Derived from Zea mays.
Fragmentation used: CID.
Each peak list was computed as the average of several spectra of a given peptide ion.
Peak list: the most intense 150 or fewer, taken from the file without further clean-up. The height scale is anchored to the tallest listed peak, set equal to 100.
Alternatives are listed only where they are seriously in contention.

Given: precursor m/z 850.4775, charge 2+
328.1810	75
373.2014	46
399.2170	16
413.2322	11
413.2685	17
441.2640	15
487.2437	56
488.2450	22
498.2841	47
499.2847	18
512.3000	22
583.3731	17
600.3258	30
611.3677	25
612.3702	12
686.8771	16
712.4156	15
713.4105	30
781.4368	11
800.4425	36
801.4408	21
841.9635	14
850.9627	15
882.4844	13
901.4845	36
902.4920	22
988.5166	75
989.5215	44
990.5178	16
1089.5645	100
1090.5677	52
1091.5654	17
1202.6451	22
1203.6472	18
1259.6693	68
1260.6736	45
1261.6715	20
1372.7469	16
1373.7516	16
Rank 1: VVEIGLTSTSLINPEK, probability 99%
Chemical formula: C75H130N18O26
Calculated mass: 1698.9404 Da
Bond coverage: 11 of 15
Order taken from the database: V1-E3, P14-K16
Explained peaks: [(328.1810, "b3"), (373.2014, "y3"), (399.2170, "internal VEIG"), (413.2322, "internal EIGL"), (413.2685, "a4"), (441.2640, "b4"), (487.2437, "y4"), (488.2450, "y4 M+1"), (498.2841, "b5"), (499.2847, "b5 M+1"), (583.3731, "a6"), (600.3258, "y5"), (611.3677, "b6"), (612.3702, "b6 M+1"), (686.8771, "y13++"), (712.4156, "b7"), (713.4105, "y6"), (781.4368, "b8-H2O"), (800.4425, "y7"), (801.4408, "y7 M+1"), (882.4844, "b9-H2O"), (901.4845, "y8"), (902.4920, "y8 M+1"), (988.5166, "y9"), (989.5215, "y9 M+1"), (990.5178, "y9 M+2"), (1089.5645, "y10"), (1090.5677, "y10 M+1"), (1091.5654, "y10 M+2"), (1202.6451, "y11"), (1203.6472, "y11 M+1"), (1259.6693, "y12"), (1260.6736, "y12 M+1"), (1261.6715, "y12 M+2"), (1372.7469, "y13"), (1373.7516, "y13 M+1")]